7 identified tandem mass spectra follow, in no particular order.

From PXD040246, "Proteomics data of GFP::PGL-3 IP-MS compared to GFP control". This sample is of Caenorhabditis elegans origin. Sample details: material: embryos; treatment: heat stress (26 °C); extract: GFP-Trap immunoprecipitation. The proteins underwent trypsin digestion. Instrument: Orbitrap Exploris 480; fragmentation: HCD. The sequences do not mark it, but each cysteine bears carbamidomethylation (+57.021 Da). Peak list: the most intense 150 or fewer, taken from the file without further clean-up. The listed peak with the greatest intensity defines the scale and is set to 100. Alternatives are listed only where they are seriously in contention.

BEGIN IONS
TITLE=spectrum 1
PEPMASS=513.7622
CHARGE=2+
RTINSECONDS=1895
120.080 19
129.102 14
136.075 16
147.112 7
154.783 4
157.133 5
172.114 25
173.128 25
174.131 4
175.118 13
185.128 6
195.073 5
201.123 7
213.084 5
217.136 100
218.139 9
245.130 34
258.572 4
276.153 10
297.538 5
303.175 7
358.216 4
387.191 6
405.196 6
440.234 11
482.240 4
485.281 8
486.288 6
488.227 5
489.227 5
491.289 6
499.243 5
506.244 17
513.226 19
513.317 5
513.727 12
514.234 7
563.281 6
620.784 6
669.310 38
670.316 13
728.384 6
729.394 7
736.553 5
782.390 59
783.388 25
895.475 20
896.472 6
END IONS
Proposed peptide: MLLYTEEK
Probability: 99%
Modified residues: none
Matched intensity: 60%
Protein match: RRM domain-containing protein (hrpc-1, Q9TZI2)
Stretches of unproven order: none
Identified fragments:
129.10 → y1-H2O
136.08 → Imm-Y
147.11 → y1
217.14 → a2
218.14 → a2 13C
245.13 → b2
276.15 → y2
358.22 → b3
387.19 → y3-H2O
405.20 → y3
506.24 → y4
669.31 → y5
670.32 → y5 13C
782.39 → y6
783.39 → y6 13C
895.48 → y7
896.47 → y7 13C

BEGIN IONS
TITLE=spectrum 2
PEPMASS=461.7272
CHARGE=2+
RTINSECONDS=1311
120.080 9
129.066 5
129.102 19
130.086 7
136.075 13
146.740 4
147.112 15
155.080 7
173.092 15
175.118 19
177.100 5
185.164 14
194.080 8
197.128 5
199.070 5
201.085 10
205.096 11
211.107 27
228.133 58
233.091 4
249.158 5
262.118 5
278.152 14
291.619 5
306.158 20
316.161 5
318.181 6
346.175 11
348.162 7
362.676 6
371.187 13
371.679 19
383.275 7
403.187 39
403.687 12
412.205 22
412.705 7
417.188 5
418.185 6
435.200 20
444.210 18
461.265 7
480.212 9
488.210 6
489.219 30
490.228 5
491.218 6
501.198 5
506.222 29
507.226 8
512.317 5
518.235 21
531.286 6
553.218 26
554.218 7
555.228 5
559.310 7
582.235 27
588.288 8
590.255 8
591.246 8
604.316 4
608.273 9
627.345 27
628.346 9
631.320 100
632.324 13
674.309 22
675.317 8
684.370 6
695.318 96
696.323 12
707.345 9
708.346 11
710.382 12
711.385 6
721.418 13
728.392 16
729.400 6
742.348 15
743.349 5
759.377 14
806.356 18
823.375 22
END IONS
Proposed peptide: VQLM(+15.99)EMR
Probability: 99%
Modified residues: oxidation on M4
Matched intensity: 45%
Stretches of unproven order: none
Identified fragments:
175.12 → y1
211.11 → b2-NH3
228.13 → b2
291.62 → y4++
306.16 → y2
316.16 → y5-CH4SO++
348.16 → y5++
403.19 → y6-H2O++
403.69 → y6-H2O++ 13C
417.19 → y3-H2O
435.20 → y3
518.24 → y4-CH4SO
582.24 → y4
631.32 → y5-CH4SO
632.32 → y5-CH4SO 13C
695.32 → y5
696.32 → y5 13C
759.38 → y6-CH4SO
806.36 → y6-NH3
823.38 → y6

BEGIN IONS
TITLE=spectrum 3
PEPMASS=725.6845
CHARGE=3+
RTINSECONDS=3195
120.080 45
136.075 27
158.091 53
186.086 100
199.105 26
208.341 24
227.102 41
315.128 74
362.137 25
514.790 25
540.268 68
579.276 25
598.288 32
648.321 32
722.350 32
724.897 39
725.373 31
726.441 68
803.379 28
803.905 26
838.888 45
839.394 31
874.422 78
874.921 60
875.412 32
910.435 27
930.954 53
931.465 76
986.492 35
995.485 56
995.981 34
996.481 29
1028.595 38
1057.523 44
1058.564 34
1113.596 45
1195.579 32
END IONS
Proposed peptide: NAELAAYFTHFELQPMHR
Probability: 90%
Modified residues: none
Matched intensity: 59%
Protein match: Coatomer subunit alpha (copa-1, Q9N4H7)
Stretches of unproven order: N1-A2, Y7-F8, T9-H10, E12-Q14, P15-R18
Identified fragments:
120.08 → Imm-F
136.08 → Imm-Y
158.09 → a2
186.09 → b2
315.13 → b3
540.27 → y4
648.32 → y10++
803.38 → y12++
838.89 → y13++
839.39 → y13++ 13C
874.42 → y14++
874.92 → y14++ 13C
910.44 → y7
930.95 → y15++
986.49 → y16-H2O++
995.49 → y16++
995.98 → y16++ 13C
996.48 → y16++ 13C2
1057.52 → y8

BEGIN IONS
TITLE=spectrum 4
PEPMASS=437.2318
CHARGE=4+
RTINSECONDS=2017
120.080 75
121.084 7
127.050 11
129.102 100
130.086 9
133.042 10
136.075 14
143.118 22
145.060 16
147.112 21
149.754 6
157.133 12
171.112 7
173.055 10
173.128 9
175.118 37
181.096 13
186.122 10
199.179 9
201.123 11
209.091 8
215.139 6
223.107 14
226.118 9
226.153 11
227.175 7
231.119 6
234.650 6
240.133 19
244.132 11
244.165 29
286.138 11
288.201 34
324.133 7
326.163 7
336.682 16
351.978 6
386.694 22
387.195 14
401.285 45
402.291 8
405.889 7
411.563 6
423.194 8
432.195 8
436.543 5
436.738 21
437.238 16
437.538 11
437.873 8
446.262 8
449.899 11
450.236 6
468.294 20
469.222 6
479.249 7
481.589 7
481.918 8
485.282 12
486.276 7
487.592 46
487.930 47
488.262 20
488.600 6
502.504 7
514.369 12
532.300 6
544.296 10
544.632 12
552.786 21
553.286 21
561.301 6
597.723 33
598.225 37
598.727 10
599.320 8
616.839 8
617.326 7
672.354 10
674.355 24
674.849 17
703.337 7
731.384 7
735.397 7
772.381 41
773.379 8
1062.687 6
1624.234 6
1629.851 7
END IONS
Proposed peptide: DGLLDKFGKPNDTTPK
Probability: 99%
Modified residues: none
Matched intensity: 47%
Protein match: Putative H/ACA ribonucleoprotein complex subunit 4 (dkc-1, O17919)
Stretches of unproven order: G8-K9, P10-D12
Identified fragments:
120.08 → Imm-F
121.08 → Imm-F 13C
129.10 → y1-H2O
130.09 → y1-NH3
145.06 → a2
147.11 → y1
173.06 → b2
226.15 → y2-H2O
244.17 → y2
286.14 → b3
386.69 → y7++
387.20 → y7++ 13C
411.56 → y11+++
446.26 → y4
449.90 → y12+++
450.24 → y12+++ 13C
479.25 → y9++
487.59 → y13+++
487.93 → y13+++ 13C
488.26 → y13+++ 13C2
488.60 → y13+++ 13C3
544.30 → y15+++
544.63 → y15+++ 13C
552.79 → y10++
553.29 → y10++ 13C
616.84 → y11++
674.36 → y12++
772.38 → y7
773.38 → y7 13C

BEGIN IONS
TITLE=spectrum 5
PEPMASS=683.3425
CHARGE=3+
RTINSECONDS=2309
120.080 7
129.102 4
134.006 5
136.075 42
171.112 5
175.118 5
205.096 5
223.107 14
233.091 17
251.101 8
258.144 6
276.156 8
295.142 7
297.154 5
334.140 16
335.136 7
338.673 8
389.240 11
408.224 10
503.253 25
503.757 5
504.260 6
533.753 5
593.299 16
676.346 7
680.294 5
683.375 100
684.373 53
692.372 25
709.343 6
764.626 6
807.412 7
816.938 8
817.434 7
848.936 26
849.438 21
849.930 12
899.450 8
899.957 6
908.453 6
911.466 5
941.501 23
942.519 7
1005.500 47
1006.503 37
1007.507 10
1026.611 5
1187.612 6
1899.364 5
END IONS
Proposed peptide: YSTPSLASHVPTSVM(+15.99)EAVR
Probability: 90%
Modified residues: oxidation on M15
Matched intensity: 53%
Protein match: E3 ubiquitin-protein ligase hecd-1 (hecd-1, V6CLA2)
Stretches of unproven order: Y1-S2, P4-V10, S13-V18
Identified fragments:
136.08 → Imm-Y
171.11 → int(AV)
175.12 → y1
223.11 → a2
233.09 → b2-H2O
251.10 → b2
334.14 → b3-H2O
503.25 → y9++
503.76 → y9++ 13C
504.26 → y9++ 13C2
593.30 → int(PSLASH)
807.41 → y7
816.94 → y16-CH4SO++
817.43 → y16-CH4SO++ 13C
848.94 → y16++
849.44 → y16++ 13C
899.45 → y17++
899.96 → y17++ 13C
908.45 → y8
941.50 → y9-CH4SO
1005.50 → y9
1006.50 → y9 13C
1007.51 → y9 13C2

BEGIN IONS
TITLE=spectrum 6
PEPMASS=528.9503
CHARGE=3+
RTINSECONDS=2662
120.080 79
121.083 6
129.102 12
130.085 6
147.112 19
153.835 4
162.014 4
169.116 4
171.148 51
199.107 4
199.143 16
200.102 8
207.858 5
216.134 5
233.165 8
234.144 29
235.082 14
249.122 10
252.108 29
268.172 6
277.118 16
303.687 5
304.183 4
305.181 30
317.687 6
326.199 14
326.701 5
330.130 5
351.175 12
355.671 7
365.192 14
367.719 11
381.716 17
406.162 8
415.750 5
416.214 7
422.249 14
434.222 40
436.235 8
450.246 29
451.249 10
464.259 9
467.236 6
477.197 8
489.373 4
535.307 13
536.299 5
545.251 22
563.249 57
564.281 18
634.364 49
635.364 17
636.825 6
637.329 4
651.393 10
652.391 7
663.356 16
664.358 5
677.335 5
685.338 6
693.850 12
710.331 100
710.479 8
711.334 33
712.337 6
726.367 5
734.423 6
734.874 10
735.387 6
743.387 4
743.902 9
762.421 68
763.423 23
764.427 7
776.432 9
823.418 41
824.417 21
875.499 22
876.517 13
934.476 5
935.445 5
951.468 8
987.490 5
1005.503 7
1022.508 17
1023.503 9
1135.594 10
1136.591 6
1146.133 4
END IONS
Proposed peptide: VVNHIAQLFEEASK
Probability: 99%
Modified residues: none
Matched intensity: 76%
Protein match: Guanyl-specific ribonuclease pgl-1 (pgl-1, Q9TZQ3)
Stretches of unproven order: F9-E10
Identified fragments:
120.08 → Imm-F
121.08 → Imm-F 13C
129.10 → y1-H2O
130.09 → y1-NH3
147.11 → y1
171.15 → a2
199.14 → b2
200.10 → int(AQ)
216.13 → y2-H2O
234.14 → y2
249.12 → int(FE-CO)
252.11 → int(NH)
277.12 → int(FE)
305.18 → y3
317.69 → b6++
330.13 → int(EEA)
351.18 → int(VNH)
355.67 → y6++
365.19 → int(NHI)
381.72 → b7++
406.16 → int(FEE)
416.21 → y4-H2O
422.25 → a4
434.22 → y4
450.25 → b4
451.25 → b4 13C
464.26 → int(VNHI)
467.24 → y8-H2O++
477.20 → int(FEEA)
545.25 → y5-H2O
634.36 → b6
635.36 → b6 13C
636.83 → y11++
637.33 → y11++ 13C
685.34 → y12-NH3++
693.85 → y12++
710.33 → y6
711.33 → y6 13C
712.34 → y6 13C2
734.42 → a7
734.87 → y13-NH3++
743.39 → y13++
762.42 → b7
763.42 → b7 13C
764.43 → b7 13C2
823.42 → y7
824.42 → y7 13C
875.50 → b8
951.47 → y8
1022.51 → y9
1023.50 → y9 13C
1135.59 → y10
1136.59 → y10 13C

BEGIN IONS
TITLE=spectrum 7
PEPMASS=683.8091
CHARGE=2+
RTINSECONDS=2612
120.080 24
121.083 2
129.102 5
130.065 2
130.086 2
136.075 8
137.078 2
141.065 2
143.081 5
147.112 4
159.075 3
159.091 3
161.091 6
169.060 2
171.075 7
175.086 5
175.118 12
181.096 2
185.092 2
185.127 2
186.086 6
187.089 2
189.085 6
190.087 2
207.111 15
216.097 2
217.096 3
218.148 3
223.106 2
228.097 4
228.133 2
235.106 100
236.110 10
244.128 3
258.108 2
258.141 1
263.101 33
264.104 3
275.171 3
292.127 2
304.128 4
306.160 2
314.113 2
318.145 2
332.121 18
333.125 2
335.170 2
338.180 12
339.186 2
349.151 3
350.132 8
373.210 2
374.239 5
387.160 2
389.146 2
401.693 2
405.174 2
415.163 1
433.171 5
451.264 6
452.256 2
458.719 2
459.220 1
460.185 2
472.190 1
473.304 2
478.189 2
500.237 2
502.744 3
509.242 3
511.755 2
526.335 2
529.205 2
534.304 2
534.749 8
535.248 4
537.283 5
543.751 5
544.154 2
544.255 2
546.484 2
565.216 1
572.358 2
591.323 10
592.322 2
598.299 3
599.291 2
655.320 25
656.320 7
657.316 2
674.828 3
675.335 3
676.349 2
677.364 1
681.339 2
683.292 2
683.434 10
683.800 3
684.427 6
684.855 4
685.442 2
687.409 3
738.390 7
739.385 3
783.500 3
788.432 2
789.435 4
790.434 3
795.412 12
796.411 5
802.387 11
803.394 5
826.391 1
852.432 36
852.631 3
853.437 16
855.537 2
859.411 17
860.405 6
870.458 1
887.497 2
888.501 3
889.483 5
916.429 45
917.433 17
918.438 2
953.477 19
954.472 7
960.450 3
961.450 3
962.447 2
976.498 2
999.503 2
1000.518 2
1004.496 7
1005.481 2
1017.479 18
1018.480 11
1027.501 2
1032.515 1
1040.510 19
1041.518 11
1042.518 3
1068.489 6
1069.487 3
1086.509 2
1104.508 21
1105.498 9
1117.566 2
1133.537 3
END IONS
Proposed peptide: DFSTGGFGM(+15.99)IYR
Probability: 99%
Modified residues: oxidation on M9
Matched intensity: 69%
Protein match: DNA replication licensing factor mcm-5 (mcm-5, Q21902)
Stretches of unproven order: D1-F2
Identified fragments:
120.08 → Imm-F
121.08 → Imm-F 13C
136.08 → Imm-Y
137.08 → Imm-Y 13C
141.07 → int(TG-H2O)
159.08 → int(TG)
161.09 → int(ST-CO)
171.08 → int(ST-H2O)
175.12 → y1
189.09 → int(ST)
190.09 → int(ST) 13C
216.10 → int(TGG)
235.11 → a2
236.11 → a2 13C
263.10 → b2
264.10 → b2 13C
318.15 → int(GM(+15.99)I)
332.12 → b3-H2O
333.13 → b3-H2O 13C
338.18 → y2
339.19 → y2 13C
350.13 → b3
401.69 → y6++
433.17 → b4-H2O
451.26 → y3
458.72 → y8++
459.22 → y8++ 13C
500.24 → y9-H2O++
509.24 → y9++
534.30 → y4-CH4SO
543.75 → y10-H2O++
544.26 → y10-H2O++ 13C
591.32 → y5-CH4SO
592.32 → y5-CH4SO 13C
598.30 → y4
655.32 → y5
656.32 → y5 13C
683.80 → prec++
738.39 → y6-CH4SO
795.41 → y7-CH4SO
796.41 → y7-CH4SO 13C
802.39 → y6
803.39 → y6 13C
852.43 → y8-CH4SO
853.44 → y8-CH4SO 13C
859.41 → y7
916.43 → y8
917.43 → y8 13C
918.44 → y8 13C2
953.48 → y9-CH4SO
954.47 → y9-CH4SO 13C
1017.48 → y9
1018.48 → y9 13C
1040.51 → y10-CH4SO
1041.52 → y10-CH4SO 13C
1042.52 → y10-CH4SO 13C2
1104.51 → y10